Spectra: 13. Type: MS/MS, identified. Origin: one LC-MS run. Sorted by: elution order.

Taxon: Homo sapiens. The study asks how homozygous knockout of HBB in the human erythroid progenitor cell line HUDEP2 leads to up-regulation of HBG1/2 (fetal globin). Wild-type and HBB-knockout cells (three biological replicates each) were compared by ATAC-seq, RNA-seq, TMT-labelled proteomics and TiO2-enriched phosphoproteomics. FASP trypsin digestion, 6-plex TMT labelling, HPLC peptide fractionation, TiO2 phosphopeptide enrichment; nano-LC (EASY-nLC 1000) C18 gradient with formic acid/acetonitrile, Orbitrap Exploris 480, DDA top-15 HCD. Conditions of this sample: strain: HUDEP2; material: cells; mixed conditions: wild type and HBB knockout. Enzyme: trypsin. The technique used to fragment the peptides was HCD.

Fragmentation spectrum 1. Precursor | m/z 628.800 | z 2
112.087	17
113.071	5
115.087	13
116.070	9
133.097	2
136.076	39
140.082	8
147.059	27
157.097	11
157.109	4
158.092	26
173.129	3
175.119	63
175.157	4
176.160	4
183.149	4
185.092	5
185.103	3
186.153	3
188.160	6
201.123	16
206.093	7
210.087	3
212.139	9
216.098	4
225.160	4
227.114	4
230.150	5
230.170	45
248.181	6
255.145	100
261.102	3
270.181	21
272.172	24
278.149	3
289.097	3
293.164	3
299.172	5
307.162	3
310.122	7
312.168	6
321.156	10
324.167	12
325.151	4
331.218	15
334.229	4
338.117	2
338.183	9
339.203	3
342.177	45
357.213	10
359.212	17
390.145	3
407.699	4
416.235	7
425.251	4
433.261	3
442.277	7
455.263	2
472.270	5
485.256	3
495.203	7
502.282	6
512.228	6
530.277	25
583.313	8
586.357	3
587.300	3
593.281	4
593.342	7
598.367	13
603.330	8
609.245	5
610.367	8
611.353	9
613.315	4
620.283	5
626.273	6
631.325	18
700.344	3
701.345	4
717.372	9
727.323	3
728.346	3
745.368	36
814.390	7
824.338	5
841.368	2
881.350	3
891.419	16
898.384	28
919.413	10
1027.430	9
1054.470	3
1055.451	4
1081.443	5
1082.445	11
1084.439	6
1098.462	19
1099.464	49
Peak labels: R-NH3 immonium 112.087 | Y immonium 136.076 | y1-H2O 157.109 | y1-NH3 158.092 | y1 175.119 | whole tag 230.170 | y2-NH3 321.156 | a1 331.218 | y2 338.183 | b1 359.212 | internal TNC[+71.0371] 390.145 | b2 416.235 | y3-NH3 495.203 | a3 502.282 | y3 512.228 | b3 530.277 | a4 603.330 | y4-NH3 609.245 | b4-H2O 613.315 | prec-NH3++ 620.283 | y4 626.273 | b4 631.325 | a5 717.372 | y5 727.323 | b5-NH3 728.346 | b5 745.368 | y6-NH3 824.338 | y6 841.368 | y7-NH3 881.350 | a6 891.419 | y7 898.384 | b6 919.413
Peptide call: [+229.1629]-EGNTNC[+71.0371]YR
Confidence: 90%
Competing matches: none
Protein: Hyaluronan mediated motility receptor (HMMR, O75330); Position in protein: 707-714; Taxon: Homo sapiens; Measured neutral mass: 1255.585 Da

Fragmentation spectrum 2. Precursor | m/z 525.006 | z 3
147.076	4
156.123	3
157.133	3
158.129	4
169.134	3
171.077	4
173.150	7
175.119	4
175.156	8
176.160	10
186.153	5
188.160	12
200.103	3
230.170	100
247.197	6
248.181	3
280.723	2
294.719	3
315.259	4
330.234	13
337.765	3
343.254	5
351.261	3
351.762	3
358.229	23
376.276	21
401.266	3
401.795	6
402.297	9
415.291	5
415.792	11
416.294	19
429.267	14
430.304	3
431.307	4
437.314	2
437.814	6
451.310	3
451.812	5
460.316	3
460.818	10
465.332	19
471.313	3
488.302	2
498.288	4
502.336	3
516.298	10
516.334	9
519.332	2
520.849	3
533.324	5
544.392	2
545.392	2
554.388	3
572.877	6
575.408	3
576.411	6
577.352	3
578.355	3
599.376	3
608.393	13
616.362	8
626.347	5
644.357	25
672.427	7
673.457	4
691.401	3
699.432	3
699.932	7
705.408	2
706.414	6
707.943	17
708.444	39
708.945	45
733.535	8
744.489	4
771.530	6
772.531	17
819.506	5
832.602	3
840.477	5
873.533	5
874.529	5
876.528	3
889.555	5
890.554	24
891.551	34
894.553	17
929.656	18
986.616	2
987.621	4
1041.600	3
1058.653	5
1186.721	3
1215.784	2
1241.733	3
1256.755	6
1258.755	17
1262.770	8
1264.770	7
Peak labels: whole tag 230.170 | a1 330.234 | b1 358.229 | y1 376.276 | b2 429.267 | y4++ 465.332 | a3 488.302 | b3-H2O 498.288 | b3 516.298 | prec-NH3+++ 519.332 | y5-NH3++ 520.849 | internal PVK(tmt) 554.388 | y6++ 572.877 | b7++ 599.376 | y7++ 608.393 | a4 616.362 | b4-H2O 626.347 | b4 644.357 | y2 733.535 | y3 832.602 | b6 840.477 | y4 929.656 | y7 1215.784
Peptide call: (tmt)-QASQPVK(tmt)K(tmt)
Confidence: 99%
Competing matches: none
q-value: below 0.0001; Protein: WD repeat-containing protein 41 (WDR41, Q9HAD4); Position in protein: 378-385; Taxon: Homo sapiens; Measured neutral mass: 1571.996 Da

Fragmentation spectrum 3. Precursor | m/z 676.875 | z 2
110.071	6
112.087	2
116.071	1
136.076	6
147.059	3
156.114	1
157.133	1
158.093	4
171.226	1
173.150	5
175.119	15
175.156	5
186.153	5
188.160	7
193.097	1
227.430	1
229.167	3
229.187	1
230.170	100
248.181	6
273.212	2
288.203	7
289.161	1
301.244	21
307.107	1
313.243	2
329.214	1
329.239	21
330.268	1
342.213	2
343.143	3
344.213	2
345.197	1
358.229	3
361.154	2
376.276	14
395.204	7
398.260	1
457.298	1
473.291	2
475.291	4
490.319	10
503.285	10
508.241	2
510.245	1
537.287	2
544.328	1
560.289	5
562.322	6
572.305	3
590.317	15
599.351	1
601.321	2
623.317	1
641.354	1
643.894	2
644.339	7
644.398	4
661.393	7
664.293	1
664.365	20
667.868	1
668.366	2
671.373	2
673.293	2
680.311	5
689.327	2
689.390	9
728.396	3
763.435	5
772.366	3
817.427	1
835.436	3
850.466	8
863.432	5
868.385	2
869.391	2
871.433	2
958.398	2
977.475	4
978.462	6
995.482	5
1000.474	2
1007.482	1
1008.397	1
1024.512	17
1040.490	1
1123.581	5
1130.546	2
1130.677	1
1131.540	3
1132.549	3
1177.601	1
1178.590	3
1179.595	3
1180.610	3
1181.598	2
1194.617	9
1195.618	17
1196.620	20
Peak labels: whole tag 230.170 | a1 301.244 | b1 329.239 | internal C[+71.0371]SV-H2O 343.143 | internal C[+71.0371]SV 361.154 | y1 376.276 | y2-NH3 473.291 | a2 475.291 | y2 490.319 | b2 503.285 | a3 562.322 | b3-H2O 572.305 | b3 590.317 | a4 661.393 | y3 664.365 | prec-H2O++ 667.868 | prec-NH3++ 668.366 | b4-H2O 671.373 | b4 689.390 | y4 763.435 | a5 835.436 | y5 850.466 | b5 863.432 | b6 977.475 | y6-NH3 1007.482 | y6 1024.512
Peptide call: [+229.1629]-VC[+71.0371]SVC[+71.0371]NK[+229.1629]
Confidence: 90%
Competing matches: none
Protein: Ras-responsive element-binding protein 1 (RREB1, Q92766); Position in protein: 1513-1519; Taxon: Homo sapiens; Measured neutral mass: 1351.735 Da
Further peaks fit a co-eluting peptide: (tmt)-DGYDYDGYR, 2+, precursor 676.80. Ions: y1 175.119 | y3 395.204 | y5 673.293 | b4 680.311 | b6 958.398

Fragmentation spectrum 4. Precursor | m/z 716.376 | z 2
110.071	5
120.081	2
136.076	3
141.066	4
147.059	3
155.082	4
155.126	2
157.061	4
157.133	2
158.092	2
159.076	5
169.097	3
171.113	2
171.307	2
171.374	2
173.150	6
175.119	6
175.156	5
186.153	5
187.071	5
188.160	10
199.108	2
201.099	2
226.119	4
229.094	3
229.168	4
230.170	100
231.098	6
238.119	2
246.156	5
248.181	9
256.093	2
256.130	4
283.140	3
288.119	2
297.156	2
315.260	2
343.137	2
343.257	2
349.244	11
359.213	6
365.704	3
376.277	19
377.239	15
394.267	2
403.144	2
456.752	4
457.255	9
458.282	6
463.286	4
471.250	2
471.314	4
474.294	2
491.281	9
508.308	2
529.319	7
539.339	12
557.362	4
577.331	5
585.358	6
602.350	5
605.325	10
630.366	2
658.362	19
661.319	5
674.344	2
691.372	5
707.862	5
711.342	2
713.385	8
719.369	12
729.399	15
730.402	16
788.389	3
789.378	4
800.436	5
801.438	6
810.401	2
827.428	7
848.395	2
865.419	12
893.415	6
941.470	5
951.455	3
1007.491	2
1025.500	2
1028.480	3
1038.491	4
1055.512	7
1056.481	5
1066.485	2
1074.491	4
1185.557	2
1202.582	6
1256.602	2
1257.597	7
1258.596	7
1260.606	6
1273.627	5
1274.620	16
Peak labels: F immonium 120.081 | Y immonium 136.076 | whole tag 230.170 | internal NNN 343.137 | a1 349.244 | y1 376.277 | b1 377.239 | a2 463.286 | b2 491.281 | y2 539.339 | a3 577.331 | b3 605.325 | a4 691.372 | prec-NH3++ 707.862 | y3 713.385 | b4 719.369 | y4-NH3 810.401 | y4 827.428 | a5 865.419 | b5 893.415 | y5 941.470 | a6 1028.480 | y6-NH3 1038.491 | y6 1055.512 | b6 1056.481
Peptide call: [+229.1629]-FNNNC[+71.0371]YK[+229.1629]
Confidence: 90%
Competing matches: none
Protein: Sodium- and chloride-dependent creatine transporter 1 (SLC6A8, P48029); Position in protein: 333-339; Taxon: Homo sapiens; Measured neutral mass: 1430.737 Da

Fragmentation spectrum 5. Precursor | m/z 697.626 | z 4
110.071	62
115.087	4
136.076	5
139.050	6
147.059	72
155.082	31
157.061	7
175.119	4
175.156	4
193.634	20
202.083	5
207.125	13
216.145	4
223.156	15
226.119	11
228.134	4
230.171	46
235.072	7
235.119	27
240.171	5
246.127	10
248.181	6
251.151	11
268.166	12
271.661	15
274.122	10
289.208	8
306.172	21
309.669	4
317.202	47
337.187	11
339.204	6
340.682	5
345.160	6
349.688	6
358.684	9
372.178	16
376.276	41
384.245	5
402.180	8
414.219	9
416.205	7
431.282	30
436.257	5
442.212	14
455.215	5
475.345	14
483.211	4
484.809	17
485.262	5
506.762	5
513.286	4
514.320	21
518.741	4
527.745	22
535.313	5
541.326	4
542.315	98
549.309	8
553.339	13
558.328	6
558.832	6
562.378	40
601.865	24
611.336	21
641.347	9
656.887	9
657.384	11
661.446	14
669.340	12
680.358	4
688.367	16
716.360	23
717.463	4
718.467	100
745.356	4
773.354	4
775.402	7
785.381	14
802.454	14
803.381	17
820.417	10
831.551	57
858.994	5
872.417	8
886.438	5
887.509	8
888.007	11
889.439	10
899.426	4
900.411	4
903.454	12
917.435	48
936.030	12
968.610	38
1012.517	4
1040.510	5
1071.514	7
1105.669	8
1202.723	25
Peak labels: H immonium 110.071 | internal PG 155.082 | internal SN 202.083 | internal PH-CO 207.125 | internal HI-CO 223.156 | internal PQ 226.119 | internal VQ 228.134 | whole tag 230.171 | internal PH 235.119 | internal C[+71.0371]V-CO 246.127 | internal HI 251.151 | internal PGL 268.166 | internal C[+71.0371]V 274.122 | a1 289.208 | b1 317.202 | internal GLC[+71.0371] 345.160 | internal PHH 372.178 | y1 376.276 | internal C[+71.0371]VQ 402.180 | internal PGLC[+71.0371] 442.212 | y2 475.345 | y7++ 484.809 | internal PHHI 485.262 | a3 514.320 | b3 542.315 | y8++ 553.339 | y3 562.378 | y9++ 601.865 | y10-H2O++ 656.887 | y10-NH3++ 657.384 | y4 661.446 | internal PGLC[+71.0371]VQ 669.340 | a4 688.367 | b4 716.360 | y5 718.467 | b5-H2O 785.381 | y12++ 802.454 | y6 831.551 | y13++ 858.994 | y14++ 887.509 | y14++ M+1 888.007 | a6 889.439 | b6-H2O 899.426 | b6-NH3 900.411 | b6 917.435 | y15++ 936.030 | y7 968.610 | b8 1071.514 | y8 1105.669 | y9 1202.723
Peptide call: [+229.1629]-SPQC[+71.0371]SNPGLC[+71.0371]VQPHHIGVSVK[+229.1629]
Confidence: 90%
Competing matches: none
Protein: Nuclear factor 1 A-type (NFIA, Q12857); Position in protein: 153-173; Taxon: Homo sapiens; Measured neutral mass: 2786.475 Da

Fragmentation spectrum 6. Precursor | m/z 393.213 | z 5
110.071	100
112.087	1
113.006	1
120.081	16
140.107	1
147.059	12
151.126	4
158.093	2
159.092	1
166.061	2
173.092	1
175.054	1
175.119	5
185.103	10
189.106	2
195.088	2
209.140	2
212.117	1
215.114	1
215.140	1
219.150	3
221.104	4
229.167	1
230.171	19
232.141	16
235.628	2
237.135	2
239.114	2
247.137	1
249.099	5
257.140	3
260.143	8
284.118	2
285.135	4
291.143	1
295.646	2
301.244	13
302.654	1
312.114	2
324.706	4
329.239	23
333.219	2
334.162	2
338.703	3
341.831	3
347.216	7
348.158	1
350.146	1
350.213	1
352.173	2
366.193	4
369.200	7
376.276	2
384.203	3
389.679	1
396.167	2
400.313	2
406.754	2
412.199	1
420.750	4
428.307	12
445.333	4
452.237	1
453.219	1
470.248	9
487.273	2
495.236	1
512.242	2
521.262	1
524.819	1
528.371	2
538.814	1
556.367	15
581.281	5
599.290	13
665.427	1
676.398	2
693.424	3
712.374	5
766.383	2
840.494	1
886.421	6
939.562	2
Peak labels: H immonium 110.071 | R-NH3 immonium 112.087 | F immonium 120.081 | y1-NH3 158.093 | y1 175.119 | y3++ 185.103 | internal HG 195.088 | internal VH-CO 209.140 | y2-NH3 215.114 | internal TH-H2O 221.104 | whole tag 230.171 | y2 232.141 | y4++ 235.628 | internal VH 237.135 | internal TH 239.114 | internal HF-CO 257.140 | internal HC[+71.0371]-CO 284.118 | internal HF 285.135 | y5-H2O++ 291.143 | a1 301.244 | internal HC[+71.0371] 312.114 | b1 329.239 | b4-NH3++ 338.703 | y8+++ 341.831 | b4++ 347.216 | y3-NH3 352.173 | y3 369.200 | internal HFV 384.203 | a2 400.313 | b5++ 420.750 | b2 428.307 | y4-H2O 452.237 | y4-NH3 453.219 | y4 470.248 | y8++ 512.242 | internal HFVH 521.262 | a3 528.371 | b7++ 538.814 | b3 556.367 | y5-H2O 581.281 | y5 599.290 | a4 665.427 | b4-NH3 676.398 | b4 693.424 | y6 712.374 | b5 840.494 | y7 886.421 | b6 939.562
Peptide call: [+229.1629]-VVQHFVHC[+71.0371]IETHGR
Confidence: 90%
Competing matches: none
Measured neutral mass: 1961.029 Da

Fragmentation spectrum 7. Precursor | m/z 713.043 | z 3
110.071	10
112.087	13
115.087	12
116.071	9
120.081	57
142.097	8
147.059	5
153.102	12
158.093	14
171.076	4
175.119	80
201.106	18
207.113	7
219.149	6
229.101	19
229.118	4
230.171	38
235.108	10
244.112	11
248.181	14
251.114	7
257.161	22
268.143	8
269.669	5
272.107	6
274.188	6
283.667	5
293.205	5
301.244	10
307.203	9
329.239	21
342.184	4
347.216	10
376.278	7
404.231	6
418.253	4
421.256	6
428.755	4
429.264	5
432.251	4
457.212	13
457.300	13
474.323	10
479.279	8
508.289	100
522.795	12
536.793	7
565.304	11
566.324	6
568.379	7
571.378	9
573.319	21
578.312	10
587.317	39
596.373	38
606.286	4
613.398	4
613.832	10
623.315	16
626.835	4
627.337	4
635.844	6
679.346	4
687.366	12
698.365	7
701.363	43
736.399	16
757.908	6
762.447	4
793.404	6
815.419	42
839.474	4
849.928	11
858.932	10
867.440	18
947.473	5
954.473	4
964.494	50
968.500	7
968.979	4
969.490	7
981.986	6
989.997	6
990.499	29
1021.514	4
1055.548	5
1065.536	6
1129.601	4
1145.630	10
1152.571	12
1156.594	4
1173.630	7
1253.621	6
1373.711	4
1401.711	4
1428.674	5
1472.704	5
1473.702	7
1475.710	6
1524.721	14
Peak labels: R-NH3 immonium 112.087 | F immonium 120.081 | y1-NH3 158.093 | y1 175.119 | internal PM-CO 201.106 | internal SF-CO 207.113 | internal PM 229.101 | internal ID 229.118 | whole tag 230.171 | internal SF 235.108 | internal PC[+71.0371]-CO 244.112 | y2-NH3 257.161 | internal PC[+71.0371] 272.107 | y2 274.188 | a1 301.244 | b3++ 307.203 | b1 329.239 | internal PMI 342.184 | b4-NH3++ 347.216 | y3-NH3 404.231 | y3 421.256 | internal PMID 457.212 | b2 457.300 | y4 508.289 | b7++ 536.793 | b8-H2O++ 578.312 | b8++ 587.317 | b3-NH3 596.373 | y5-NH3 606.286 | b3 613.398 | y5 623.315 | b9-H2O++ 626.835 | b9-H2O++ M+1 627.337 | b9++ 635.844 | b10++ 701.363 | y6 736.399 | b11++ 757.908 | b12++ 815.419 | b13-H2O++ 849.928 | b13++ 858.932 | y7 867.440 | y8-NH3 947.473 | y8 964.494 | b7-NH3 1055.548 | y9 1065.536 | a8 1145.630 | y10 1152.571 | b8-NH3 1156.594 | b8 1173.630 | y11 1253.621 | b10 1401.711 | y13 1524.721
Peptide call: [+229.1629]-VQRPC[+71.0371]TSTPMIDSFVR
Confidence: 90%
Competing matches: none
Protein: Ubiquitin carboxyl-terminal hydrolase 10 (USP10, Q14694); Position in protein: 452-467; Taxon: Homo sapiens; Measured neutral mass: 2136.107 Da

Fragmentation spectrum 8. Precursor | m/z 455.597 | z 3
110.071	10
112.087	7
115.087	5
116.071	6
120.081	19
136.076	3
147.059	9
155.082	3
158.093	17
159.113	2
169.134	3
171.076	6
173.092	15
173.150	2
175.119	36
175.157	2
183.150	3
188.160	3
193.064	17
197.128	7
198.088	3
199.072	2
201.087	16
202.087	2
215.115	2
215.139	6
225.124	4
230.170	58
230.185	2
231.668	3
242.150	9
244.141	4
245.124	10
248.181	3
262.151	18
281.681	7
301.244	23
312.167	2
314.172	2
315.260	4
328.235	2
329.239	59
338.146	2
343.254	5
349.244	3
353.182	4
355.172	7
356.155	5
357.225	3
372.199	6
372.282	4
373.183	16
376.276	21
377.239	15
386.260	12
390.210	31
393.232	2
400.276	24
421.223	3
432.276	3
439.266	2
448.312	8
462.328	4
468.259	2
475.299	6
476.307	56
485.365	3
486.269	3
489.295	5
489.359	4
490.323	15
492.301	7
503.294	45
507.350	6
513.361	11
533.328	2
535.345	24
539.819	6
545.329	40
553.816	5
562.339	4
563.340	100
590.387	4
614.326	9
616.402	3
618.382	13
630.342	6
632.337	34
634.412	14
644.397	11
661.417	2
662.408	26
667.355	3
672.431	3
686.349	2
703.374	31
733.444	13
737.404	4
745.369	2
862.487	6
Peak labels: R-NH3 immonium 112.087 | F immonium 120.081 | y1-NH3 158.093 | internal AE-CO 173.092 | y1 175.119 | internal AE 201.087 | whole tag 230.170 | internal LQ 242.150 | y2-H2O 244.141 | y2-NH3 245.124 | y2 262.151 | a1 301.244 | internal AEL 314.172 | b1 329.239 | y3-H2O 372.199 | y3-NH3 373.183 | y3 390.210 | a2 448.312 | b2 476.307 | y4-NH3 486.269 | y4 503.294 | a3 535.345 | b3-H2O 545.329 | b3 563.340 | y5-H2O 614.326 | y5 632.337 | a4 634.412 | b4-H2O 644.397 | b4 662.408 | y6-NH3 686.349 | y6 703.374 | b5 733.444 | b6 862.487
Peptide call: (tmt)-VFSVAELQSR
Confidence: 99%
Competing matches: none
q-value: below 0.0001; Protein: Trafficking protein particle complex subunit 5 (TRAPPC5, Q8IUR0); Position in protein: 44-53; Taxon: Homo sapiens; Measured neutral mass: 1363.769 Da

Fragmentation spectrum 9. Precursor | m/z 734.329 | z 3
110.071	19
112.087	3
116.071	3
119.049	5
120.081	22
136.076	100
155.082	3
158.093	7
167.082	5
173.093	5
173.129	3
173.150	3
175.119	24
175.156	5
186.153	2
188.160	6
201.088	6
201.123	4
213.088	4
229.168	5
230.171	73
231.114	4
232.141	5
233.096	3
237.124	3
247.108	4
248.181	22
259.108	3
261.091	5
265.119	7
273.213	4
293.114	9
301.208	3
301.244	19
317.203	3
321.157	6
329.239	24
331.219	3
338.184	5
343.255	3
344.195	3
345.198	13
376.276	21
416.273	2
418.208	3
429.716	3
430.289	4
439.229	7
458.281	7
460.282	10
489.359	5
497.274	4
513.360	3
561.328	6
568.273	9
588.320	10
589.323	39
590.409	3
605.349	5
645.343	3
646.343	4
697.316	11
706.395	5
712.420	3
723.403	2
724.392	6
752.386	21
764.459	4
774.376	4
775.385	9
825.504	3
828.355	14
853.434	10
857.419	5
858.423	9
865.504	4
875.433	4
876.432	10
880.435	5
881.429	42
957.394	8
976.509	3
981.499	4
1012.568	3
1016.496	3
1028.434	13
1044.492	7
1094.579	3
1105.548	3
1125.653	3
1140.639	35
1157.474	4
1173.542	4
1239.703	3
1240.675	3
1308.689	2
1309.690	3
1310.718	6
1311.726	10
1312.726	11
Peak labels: R-NH3 immonium 112.087 | Y immonium 136.076 | y1-NH3 158.093 | internal EA-CO 173.093 | y1 175.119 | internal EA 201.088 | whole tag 230.171 | internal ME-CO 233.096 | internal TY-CO 237.124 | internal TY-H2O 247.108 | internal ME 261.091 | internal TY 265.119 | internal EY 293.114 | a1 301.244 | y2-NH3 321.157 | b1 329.239 | y2 338.184 | y3 439.229 | b2 460.282 | a3 561.328 | y4 568.273 | b3 589.323 | y5 697.316 | a4 724.392 | b4 752.386 | y6 828.355 | a5 853.434 | b5 881.429 | y7 957.394 | a6 1016.496 | y8 1028.434 | b6 1044.492 | y9 1157.474 | b7 1173.542
Peptide call: (tmt)-VMEYEYEAEMEETYR
Confidence: 99%
Competing matches: none
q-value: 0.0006; Protein: YLP motif-containing protein 1 (YLPM1, P49750); Position in protein: 1896-1910; Taxon: Homo sapiens; Measured neutral mass: 2199.965 Da

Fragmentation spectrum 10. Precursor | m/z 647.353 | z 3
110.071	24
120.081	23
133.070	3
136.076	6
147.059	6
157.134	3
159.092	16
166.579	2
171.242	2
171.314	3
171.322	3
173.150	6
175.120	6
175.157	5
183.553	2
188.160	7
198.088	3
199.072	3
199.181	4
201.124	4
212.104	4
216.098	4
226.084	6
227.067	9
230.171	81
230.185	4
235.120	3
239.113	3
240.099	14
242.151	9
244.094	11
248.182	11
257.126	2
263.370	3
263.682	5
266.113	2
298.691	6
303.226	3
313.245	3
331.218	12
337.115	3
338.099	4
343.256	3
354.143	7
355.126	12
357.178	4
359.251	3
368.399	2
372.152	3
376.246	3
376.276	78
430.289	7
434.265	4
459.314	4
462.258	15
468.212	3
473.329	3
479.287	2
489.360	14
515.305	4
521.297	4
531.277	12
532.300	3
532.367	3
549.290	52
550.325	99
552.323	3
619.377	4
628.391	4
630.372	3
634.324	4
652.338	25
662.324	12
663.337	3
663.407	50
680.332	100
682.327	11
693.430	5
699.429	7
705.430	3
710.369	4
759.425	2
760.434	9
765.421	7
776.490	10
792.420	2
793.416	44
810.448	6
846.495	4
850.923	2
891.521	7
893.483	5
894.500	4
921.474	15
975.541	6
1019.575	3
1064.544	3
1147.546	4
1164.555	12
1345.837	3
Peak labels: internal QD-CO 216.098 | whole tag 230.171 | internal LQ 242.151 | internal QD 244.094 | internal QQ 257.126 | a1 303.226 | b1 331.218 | internal QDI 357.178 | y1-NH3 359.251 | internal QQD 372.152 | y1 376.276 | a2 434.265 | b2 462.258 | a3 521.297 | b3-H2O 531.277 | b3 549.290 | y2 550.325 | a4 652.338 | b4-H2O 662.324 | y3 663.407 | b4 680.332 | a5 765.421 | y4 776.490 | b5 793.416 | y5 891.521 | a6 893.483 | b6 921.474 | y6 1019.575 | b8 1164.555
Peptide call: [+229.1629]-TMSMLQQDIIC[+71.0371]K[+229.1629]
Confidence: 90%
Competing matches: none
Protein: Coiled-coil domain-containing protein 18 (CCDC18, Q5T9S5); Position in protein: 671-682; Taxon: Homo sapiens; Measured neutral mass: 1939.037 Da

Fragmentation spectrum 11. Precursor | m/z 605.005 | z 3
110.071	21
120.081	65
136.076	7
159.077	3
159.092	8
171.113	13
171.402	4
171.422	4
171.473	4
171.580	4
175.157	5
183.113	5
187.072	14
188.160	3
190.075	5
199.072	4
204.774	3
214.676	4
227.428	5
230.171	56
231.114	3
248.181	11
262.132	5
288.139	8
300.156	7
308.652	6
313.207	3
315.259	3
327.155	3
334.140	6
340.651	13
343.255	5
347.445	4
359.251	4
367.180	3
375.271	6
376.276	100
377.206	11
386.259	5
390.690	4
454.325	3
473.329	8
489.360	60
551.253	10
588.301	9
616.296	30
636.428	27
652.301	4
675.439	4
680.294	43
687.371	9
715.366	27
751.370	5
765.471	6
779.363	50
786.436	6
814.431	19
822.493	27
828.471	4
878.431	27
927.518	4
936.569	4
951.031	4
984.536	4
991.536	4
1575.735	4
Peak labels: F immonium 120.081 | internal GE-CO 159.077 | internal LG 171.113 | internal GE 187.072 | whole tag 230.171 | internal LGE 300.156 | internal GEF 334.140 | y1-NH3 359.251 | y1 376.276 | b1 377.206 | y2 489.360 | b2 551.253 | b3-CH4SO 616.296 | y3 636.428 | a3 652.301 | b3 680.294 | b4-CH4SO 715.366 | a4 751.370 | y4 765.471 | b4 779.363 | b5-CH4SO 814.431 | y5 822.493 | b5 878.431 | b6-CH4SO 927.518 | b7-CH4SO 984.536
Peptide call: [+229.1629]-M[+15.9949]C[+71.0371]EVVLGEFLK[+229.1629]
Confidence: 90%
Competing matches: none
Protein: Protein VAC14 homolog (VAC14, Q08AM6); Position in protein: 235-245; Taxon: Homo sapiens; Measured neutral mass: 1811.993 Da

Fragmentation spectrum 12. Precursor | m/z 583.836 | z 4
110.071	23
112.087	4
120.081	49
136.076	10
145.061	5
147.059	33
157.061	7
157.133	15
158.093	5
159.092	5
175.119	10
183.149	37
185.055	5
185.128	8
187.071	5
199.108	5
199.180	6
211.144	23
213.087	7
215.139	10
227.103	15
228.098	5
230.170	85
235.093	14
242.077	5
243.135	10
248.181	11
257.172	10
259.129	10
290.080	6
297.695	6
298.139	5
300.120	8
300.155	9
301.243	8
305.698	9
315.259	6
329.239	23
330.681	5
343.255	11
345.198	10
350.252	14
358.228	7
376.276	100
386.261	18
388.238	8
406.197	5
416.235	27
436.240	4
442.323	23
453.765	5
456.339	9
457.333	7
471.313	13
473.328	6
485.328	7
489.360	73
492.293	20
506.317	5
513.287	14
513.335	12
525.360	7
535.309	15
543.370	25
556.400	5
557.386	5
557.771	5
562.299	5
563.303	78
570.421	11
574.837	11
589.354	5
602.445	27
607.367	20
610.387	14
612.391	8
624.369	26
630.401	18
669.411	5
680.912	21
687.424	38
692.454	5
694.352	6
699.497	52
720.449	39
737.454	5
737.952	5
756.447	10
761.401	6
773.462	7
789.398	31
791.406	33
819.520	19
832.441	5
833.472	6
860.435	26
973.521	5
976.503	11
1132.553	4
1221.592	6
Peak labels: whole tag 230.170 | internal LEG 300.155 | a1 301.243 | b1 329.239 | y4++ 350.252 | y1 376.276 | b2 442.323 | y2 489.360 | b3-H2O 525.360 | b3 543.370 | y3 602.445 | b4-H2O 612.391 | b4 630.401 | b5-H2O 669.411 | b5 687.424 | y4 699.497 | b7 976.503 | b9-H2O 1132.553 | b10 1221.592
Peptide call: [+229.1629]-VLTSGC[+71.0371]DSSALEGLPLIK[+229.1629]
Confidence: 90%
Competing matches: none
Protein: Copper homeostasis protein cutC homolog (CUTC, Q9NTM9); Position in protein: 169-186; Taxon: Homo sapiens; Measured neutral mass: 2331.315 Da

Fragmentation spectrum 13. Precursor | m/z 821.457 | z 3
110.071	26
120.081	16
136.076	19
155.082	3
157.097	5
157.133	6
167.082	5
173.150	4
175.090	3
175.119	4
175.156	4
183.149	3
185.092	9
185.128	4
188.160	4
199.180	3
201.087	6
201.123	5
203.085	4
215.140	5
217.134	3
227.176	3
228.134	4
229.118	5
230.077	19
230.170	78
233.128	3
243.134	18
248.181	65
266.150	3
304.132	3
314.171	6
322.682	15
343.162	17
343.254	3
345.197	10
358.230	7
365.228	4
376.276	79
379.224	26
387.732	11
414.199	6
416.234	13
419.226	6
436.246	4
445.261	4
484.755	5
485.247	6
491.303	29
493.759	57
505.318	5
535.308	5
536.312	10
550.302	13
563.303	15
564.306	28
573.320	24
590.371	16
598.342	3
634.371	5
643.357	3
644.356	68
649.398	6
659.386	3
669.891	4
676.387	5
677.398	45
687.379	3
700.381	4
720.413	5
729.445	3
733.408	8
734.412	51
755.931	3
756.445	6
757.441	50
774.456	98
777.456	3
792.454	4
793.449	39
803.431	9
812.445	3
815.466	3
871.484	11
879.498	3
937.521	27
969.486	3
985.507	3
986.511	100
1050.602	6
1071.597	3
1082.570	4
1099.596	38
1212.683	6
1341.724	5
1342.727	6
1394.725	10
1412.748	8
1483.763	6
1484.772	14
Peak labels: Y immonium 136.076 | internal PS-CO 157.097 | internal AI-CO 157.133 | internal PS-H2O 167.082 | internal PS 185.092 | internal AI 185.128 | internal LL-CO 199.180 | internal EA 201.087 | internal DL-CO 201.123 | internal LE-CO 215.140 | internal LL 227.176 | internal IN 228.134 | internal DL 229.118 | internal ND 230.077 | whole tag 230.170 | internal LE 243.134 | internal LEA 314.171 | internal IND 343.162 | b1 358.230 | y1 376.276 | y5++ 387.732 | internal AIND 414.199 | b2 445.261 | y2 491.303 | b3 573.320 | y3 590.371 | b4 644.356 | y4-H2O 659.386 | y4 677.398 | a5 729.445 | y5-H2O 756.445 | b5 757.441 | y5 774.456 | b6 871.484 | y6 937.521 | b7-NH3 969.486 | b7 986.511 | y7 1050.602 | a8 1071.597 | b8-NH3 1082.570 | b8 1099.596 | b9 1212.683 | b10 1341.724 | b10 M+1 1342.727 | b11 1412.748
Peptide call: (tmt)-QSQAINDLLEAIYPSVDK(tmt)
Confidence: 99%
Competing matches: none
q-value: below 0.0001; Protein: Zinc finger protein 800 (ZNF800, Q2TB10); Position in protein: 109-126; Taxon: Homo sapiens; Measured neutral mass: 2461.349 Da